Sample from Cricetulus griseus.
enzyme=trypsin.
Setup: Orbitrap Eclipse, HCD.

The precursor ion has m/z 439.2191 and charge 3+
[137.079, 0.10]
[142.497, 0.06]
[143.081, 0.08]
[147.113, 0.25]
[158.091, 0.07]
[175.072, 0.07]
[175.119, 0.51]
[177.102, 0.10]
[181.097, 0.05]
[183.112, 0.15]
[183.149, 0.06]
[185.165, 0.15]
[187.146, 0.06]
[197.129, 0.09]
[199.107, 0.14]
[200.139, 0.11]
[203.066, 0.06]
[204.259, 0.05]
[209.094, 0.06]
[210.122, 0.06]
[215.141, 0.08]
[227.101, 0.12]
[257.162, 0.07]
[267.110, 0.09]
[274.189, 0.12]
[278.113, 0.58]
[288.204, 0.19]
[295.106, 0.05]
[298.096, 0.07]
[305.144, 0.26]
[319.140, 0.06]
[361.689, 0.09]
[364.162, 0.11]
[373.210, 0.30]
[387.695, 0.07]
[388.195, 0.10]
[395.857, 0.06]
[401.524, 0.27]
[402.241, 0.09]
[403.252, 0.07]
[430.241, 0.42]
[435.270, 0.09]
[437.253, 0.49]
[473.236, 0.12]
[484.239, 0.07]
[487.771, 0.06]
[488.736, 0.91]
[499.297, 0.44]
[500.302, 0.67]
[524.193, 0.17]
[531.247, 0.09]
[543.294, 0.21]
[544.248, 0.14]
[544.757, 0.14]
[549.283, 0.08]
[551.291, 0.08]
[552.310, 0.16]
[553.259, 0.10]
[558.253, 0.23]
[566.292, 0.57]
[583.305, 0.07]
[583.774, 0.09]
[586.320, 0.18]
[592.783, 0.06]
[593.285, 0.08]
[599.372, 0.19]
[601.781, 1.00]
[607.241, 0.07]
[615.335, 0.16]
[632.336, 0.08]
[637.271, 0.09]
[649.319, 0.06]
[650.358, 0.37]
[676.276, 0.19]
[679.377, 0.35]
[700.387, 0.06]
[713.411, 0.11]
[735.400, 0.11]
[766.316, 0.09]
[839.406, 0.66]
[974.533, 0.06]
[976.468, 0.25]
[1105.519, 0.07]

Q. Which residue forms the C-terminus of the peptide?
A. The residue is arginine (R).

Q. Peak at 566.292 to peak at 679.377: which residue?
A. The spacing comes out at 113.085. That corresponds to leucine or isoleucine (L/I), residue mass 113.084.

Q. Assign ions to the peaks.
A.
y1 175.119
y2 274.189
y3 437.253
y4 566.292
y5 679.377
y6 839.406
y7 976.468
y7++ 488.736
y8 1105.519
y8++ 553.259
y9++ 601.781
y9+++ 401.524
b5 637.271
b5++ 319.140
y1-NH3 158.091
y2-NH3 257.162
y8-H2O++ 544.248
y9-H2O++ 592.783
a2 183.149
int. PEH 364.162
int. PEHC[Carbamidomethyl] 524.193
int. PEHC[Carbamidomethyl]IE 766.316

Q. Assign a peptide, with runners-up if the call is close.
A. LPEHC[Carbamidomethyl]IEYVR (prob. 0.99)